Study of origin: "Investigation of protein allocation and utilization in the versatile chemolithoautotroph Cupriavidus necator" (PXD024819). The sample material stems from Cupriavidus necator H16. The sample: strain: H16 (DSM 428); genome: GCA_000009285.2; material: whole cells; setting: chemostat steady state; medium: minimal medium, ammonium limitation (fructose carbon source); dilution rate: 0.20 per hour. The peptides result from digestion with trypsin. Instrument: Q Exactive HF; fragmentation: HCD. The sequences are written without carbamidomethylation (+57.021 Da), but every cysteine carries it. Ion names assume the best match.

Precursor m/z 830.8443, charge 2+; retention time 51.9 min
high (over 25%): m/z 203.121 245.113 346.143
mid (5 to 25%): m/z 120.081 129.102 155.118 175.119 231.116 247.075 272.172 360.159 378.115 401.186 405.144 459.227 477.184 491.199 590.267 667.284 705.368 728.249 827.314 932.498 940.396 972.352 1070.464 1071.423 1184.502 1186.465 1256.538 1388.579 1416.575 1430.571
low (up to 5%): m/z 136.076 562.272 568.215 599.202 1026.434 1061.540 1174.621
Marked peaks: 245.11 -> y2 | 405.14 -> y3 | 972.35 -> y7 | 1071.42 -> y8 | 1184.50 -> y9 | 1430.57 -> y11 | 231.12 -> b2 | 346.14 -> b3 | 477.18 -> b4 | 590.27 -> b5 | 1070.46 -> b9 | 1256.54 -> b10 | 1416.58 -> b11 | 203.12 -> a2 | 562.27 -> a5 | 1388.58 -> a11 | 247.08 -> internal-MD | 360.16 -> internal-DML | 378.12 -> internal-MDM | 459.23 -> internal-DMLV | 491.20 -> internal-MDML | 568.22 -> internal-EDHW | 599.20 -> internal-DHWC
ID: VMDMLVEDHWCPE
Reliability: 99%
Other candidates: none
Formula: C71H105N17O23S3; Calculated monoisotopic mass: 1659.6731 Da; Mass error: +0.5 ppm; Cleavages seen: 8 of 12; Protein: Hydrogenase maturation factor HypA (hypA, P31901); Position in protein: 107-119; Protein's organism: Cupriavidus necator; Observed mass: 1659.674 Da; Stretches of unproven order: V1-M2, E7-H9, P12-E13
Probably mixed in: AKDDVIQMQGEVLENLPNATFR, charge 3, m/z 830.09; its peaks: 175.12 -> y1 | 705.37 -> y6 | 932.50 -> y8 | 1061.54 -> y9 | 1174.62 -> y10